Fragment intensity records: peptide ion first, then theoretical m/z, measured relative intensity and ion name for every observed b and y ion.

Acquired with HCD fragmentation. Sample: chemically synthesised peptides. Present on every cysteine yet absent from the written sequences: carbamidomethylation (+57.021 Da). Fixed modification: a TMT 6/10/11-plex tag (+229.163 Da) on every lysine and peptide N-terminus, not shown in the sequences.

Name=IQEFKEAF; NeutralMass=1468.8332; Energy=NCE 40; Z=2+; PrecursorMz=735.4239
# m/z (Th);Intensity;label
166.086;16;y1
343.254;100;b1
471.313;68;b2
552.845;22;b5²⁺
600.355;78;b3
617.366;53;b6²⁺
652.884;15;b7²⁺
723.424;38;y4
747.424;41;b4
870.492;40;y5
999.535;20;y6
1127.593;29;y7

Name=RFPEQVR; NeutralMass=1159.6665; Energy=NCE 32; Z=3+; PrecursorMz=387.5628
# m/z (Th);Intensity;label
175.119;83;y1
193.639;72;b1²⁺
267.173;10;b2²⁺
274.187;32;y2
314.674;23;y5²⁺
380.221;79;b4²⁺
386.271;10;b1
402.246;83;y3
444.250;100;b5²⁺
493.785;30;b6²⁺
531.289;72;y4
628.341;87;y5
775.410;17;y6

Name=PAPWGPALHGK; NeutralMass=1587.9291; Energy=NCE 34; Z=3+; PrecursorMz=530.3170
# m/z (Th);Intensity;label
285.682;78;y3²⁺
342.224;12;y4²⁺
376.276;23;y1
377.742;2;y5²⁺
398.260;21;b2
426.269;14;y6²⁺
433.297;100;y2
454.779;10;y7²⁺
495.313;1;b3
547.819;2;y8²⁺
570.356;65;y3
578.827;6;b9²⁺
596.345;14;y9²⁺
607.338;4;b10²⁺
631.864;3;y10²⁺
681.392;13;b4
683.440;13;y4
738.414;55;b5
754.477;6;y5
851.530;3;y6
906.503;30;b7
908.552;4;y7
1019.588;20;b8

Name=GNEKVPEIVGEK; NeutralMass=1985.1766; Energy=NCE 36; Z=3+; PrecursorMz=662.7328
# m/z (Th);Intensity;label
287.192;3;b1
376.276;16;y1
401.235;3;b2
444.271;33;b4²⁺
493.805;49;b5²⁺
500.797;2;y7²⁺
505.318;6;y2
530.277;9;b3
542.332;2;b6²⁺
562.340;40;y3
606.853;52;b7²⁺
661.408;27;y4
663.395;100;b8²⁺
712.929;16;b9²⁺
728.961;5;y9²⁺
741.440;4;b10²⁺
774.492;14;y5
793.482;1;y10²⁺
805.961;5;b11²⁺
850.503;2;y11²⁺
887.535;9;b4
903.535;5;y6
986.604;11;b5
1000.588;53;y7
1099.656;4;y8
1212.699;4;b7
1325.783;2;b8
1424.851;2;b9

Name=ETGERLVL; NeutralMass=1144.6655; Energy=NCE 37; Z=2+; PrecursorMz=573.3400
# m/z (Th);Intensity;label
132.102;8;y1
231.170;19;y2
359.213;30;b1
401.716;100;b5²⁺
458.258;31;b6²⁺
460.260;20;b2
500.355;22;y4
507.793;43;b7²⁺
629.398;1;y5
646.325;31;b4
686.420;10;y6
787.467;33;y7

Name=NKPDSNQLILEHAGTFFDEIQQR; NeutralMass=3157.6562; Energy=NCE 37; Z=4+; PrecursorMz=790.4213
# m/z (Th);Intensity;label
175.119;8;y1
303.178;3;y2
344.213;2;b1
351.239;10;b2²⁺
431.236;4;y3
457.279;38;b4²⁺
500.795;4;b5²⁺
544.320;10;y4
557.816;12;b6²⁺
616.684;18;b12³⁺
621.846;75;b7²⁺
640.363;8;b13³⁺
659.370;9;b14³⁺
673.363;24;y5
678.388;100;b8²⁺
693.053;3;b15³⁺
701.471;3;b2
724.849;7;y12²⁺
734.930;72;b9²⁺
788.390;13;y6
791.472;39;b10²⁺
829.441;5;b18³⁺
855.993;40;b11²⁺
872.455;2;b19³⁺
913.551;2;b4
924.523;2;b12²⁺
935.458;17;y7
1082.526;14;y8
1114.626;1;b6
1183.574;8;y9
1240.596;31;y10
1311.633;21;y11
1355.768;1;b8
1448.692;5;y12
1577.734;2;y13
1690.818;1;y14

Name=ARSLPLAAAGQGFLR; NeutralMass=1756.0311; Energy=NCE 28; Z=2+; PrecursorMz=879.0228
# m/z (Th);Intensity;label
175.119;100;y1
457.308;20;b2
633.380;40;b11²⁺
661.891;60;b12²⁺
735.425;40;b13²⁺
791.967;20;b14²⁺
1100.621;60;y11
1213.705;40;y12
1300.737;60;y13
1582.927;40;b14

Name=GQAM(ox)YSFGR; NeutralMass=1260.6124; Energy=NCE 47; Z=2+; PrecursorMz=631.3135
# m/z (Th);Intensity;label
175.119;74;y1
232.140;20;y2
287.192;51;b1
379.209;28;y3
415.250;83;b2
466.241;18;y4
486.287;100;b3
629.304;23;y5
633.323;10;b4
796.386;2;b5
883.418;2;b6

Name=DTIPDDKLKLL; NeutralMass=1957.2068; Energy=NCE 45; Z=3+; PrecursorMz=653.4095
# m/z (Th);Intensity;label
345.197;77;b1
446.245;100;b2
536.897;22;y5²⁺
559.329;45;b3
594.410;14;y6²⁺
602.444;19;y3
622.350;7;b7²⁺
651.924;2;y7²⁺
656.382;2;b4
678.892;4;b8²⁺
700.450;16;y8²⁺
715.528;7;y4
771.409;14;b5
807.516;1;y10²⁺
886.436;15;b6
1399.892;4;y8

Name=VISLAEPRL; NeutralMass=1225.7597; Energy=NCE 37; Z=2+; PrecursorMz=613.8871
# m/z (Th);Intensity;label
132.102;1;y1
288.203;1;y2
329.239;35;b1
385.256;100;y3
442.323;17;b2
514.298;2;y4
529.355;17;b3
548.340;7;b8²⁺
585.336;3;y5
642.439;19;b4
698.420;3;y6
713.476;31;b5
785.452;13;y7
842.518;53;b6
898.536;17;y8

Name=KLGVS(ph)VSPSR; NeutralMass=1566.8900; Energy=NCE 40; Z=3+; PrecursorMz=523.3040
# m/z (Th);Intensity;label
175.119;100;y1
294.218;35;b1²⁺
350.760;17;b2²⁺
359.204;23;y3
379.270;45;b3²⁺
428.805;17;b4²⁺
446.236;17;y4
545.304;18;y5
587.428;5;b1
697.396;6;b9²⁺